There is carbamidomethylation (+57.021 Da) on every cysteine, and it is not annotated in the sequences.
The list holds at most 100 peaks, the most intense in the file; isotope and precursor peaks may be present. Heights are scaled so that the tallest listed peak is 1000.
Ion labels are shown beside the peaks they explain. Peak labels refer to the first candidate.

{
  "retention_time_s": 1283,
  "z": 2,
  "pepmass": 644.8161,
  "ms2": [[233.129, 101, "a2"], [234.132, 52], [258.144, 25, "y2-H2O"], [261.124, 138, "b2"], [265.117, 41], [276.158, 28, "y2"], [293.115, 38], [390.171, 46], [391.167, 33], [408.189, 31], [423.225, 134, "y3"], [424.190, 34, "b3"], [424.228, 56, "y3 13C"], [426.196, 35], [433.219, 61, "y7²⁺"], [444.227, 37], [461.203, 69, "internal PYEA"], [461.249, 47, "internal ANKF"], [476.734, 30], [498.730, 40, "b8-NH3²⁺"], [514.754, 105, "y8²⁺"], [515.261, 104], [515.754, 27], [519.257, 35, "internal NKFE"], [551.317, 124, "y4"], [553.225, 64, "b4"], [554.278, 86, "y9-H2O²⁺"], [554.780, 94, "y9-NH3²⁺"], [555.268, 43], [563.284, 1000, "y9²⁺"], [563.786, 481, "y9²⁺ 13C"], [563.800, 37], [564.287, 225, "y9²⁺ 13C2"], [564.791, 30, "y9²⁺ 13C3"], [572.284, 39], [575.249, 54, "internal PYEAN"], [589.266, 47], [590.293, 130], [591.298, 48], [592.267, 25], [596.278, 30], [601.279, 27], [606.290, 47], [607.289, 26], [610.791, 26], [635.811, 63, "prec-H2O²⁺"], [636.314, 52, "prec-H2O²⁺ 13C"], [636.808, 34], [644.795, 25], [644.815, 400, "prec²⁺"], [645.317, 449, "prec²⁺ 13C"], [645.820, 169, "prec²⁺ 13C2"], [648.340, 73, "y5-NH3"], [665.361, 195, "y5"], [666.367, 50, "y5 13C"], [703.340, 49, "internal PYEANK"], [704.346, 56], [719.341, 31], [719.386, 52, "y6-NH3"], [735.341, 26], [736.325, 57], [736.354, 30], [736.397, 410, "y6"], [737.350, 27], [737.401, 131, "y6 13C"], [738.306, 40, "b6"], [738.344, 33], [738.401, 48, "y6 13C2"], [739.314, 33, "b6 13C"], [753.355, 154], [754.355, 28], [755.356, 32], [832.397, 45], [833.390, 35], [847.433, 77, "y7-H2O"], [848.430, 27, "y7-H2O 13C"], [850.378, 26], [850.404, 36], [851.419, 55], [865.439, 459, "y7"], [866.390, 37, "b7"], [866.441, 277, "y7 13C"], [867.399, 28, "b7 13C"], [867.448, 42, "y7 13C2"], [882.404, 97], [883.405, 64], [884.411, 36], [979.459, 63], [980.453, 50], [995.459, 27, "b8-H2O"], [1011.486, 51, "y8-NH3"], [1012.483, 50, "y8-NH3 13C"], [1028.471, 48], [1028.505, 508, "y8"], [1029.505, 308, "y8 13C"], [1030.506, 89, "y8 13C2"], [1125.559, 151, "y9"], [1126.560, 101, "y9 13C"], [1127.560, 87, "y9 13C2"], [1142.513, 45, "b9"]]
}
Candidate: YPYEANKFEK (very high, 99%)
Mods: none; Formula: C61H85N13O18; Explained intensity: 78%; Observed mass: 1287.618 Da; Order not fixed by the main ion series: none

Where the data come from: Sample: Adineta vaga. Sample details: material: whole animal soluble protein extract. Digest: trypsin. Recorded on timsTOF Pro.